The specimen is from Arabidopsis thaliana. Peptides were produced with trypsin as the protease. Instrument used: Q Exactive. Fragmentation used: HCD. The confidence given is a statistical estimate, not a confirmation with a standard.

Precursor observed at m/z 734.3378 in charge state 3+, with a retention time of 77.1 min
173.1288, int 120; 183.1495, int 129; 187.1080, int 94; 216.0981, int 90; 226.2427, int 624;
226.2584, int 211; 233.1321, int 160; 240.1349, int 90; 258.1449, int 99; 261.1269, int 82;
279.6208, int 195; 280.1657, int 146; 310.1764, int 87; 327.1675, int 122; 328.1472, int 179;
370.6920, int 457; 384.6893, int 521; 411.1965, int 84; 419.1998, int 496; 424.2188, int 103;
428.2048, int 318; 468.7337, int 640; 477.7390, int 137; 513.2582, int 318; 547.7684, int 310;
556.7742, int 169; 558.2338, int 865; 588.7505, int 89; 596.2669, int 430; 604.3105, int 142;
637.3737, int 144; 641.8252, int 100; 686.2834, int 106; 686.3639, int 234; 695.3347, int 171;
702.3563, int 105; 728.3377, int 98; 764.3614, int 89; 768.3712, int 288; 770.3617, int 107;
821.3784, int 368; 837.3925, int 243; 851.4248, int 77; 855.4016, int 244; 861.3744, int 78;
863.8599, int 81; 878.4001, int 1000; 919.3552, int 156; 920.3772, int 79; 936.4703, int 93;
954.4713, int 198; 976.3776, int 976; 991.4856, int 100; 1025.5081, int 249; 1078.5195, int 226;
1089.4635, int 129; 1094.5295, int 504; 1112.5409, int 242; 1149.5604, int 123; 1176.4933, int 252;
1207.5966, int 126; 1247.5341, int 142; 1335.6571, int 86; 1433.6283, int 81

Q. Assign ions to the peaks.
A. y2 +YK 310.18, y3 +N 424.22, y5 +GD 596.27, y6 +V 695.33, y8 +GS[Phospho] 919.36, y9 +G 976.38, y10 +L 1089.46, y11 +S 1176.49, y11++ 588.75, y12 +A 1247.53, y14 +SV 1433.63, b4 411.20, b5 +M[Oxidation] 558.23, b5++ 279.62, b6++ +P 328.15, b7 +L 768.37, b7++ 384.69, b8 +S 855.40, b8++ 428.20, b9 +V 954.47, b9++ 477.74, b10 +A 1025.51, b10++ 513.26, b11 +S 1112.54, b11++ 556.77, b13++ +LG 641.83, y7-H3PO4 764.36, y8-H3PO4 821.38, y9-H3PO4 878.40, y10-H3PO4 991.49, y11-H3PO4 1078.52, y12-H3PO4 1149.56, y14-H3PO4 1335.66, b8-H2O 837.39, b8-H2O++ 419.20, b9-H2O++ 468.73, b11-H2O 1094.53, b11-H2O++ 547.77, b12-H2O++ 604.31, p-H2O+++ 728.34, int. SV 187.11, int. SVA-H2O 240.13, int. SVA 258.14

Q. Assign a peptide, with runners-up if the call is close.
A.
- HTTAM[Oxidation]PLSVASLGGS[Phospho]VGDNYK: firm

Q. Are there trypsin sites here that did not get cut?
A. No, none.

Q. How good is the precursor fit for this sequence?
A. theoretical_mz=734.3363; error=+2.0 ppm.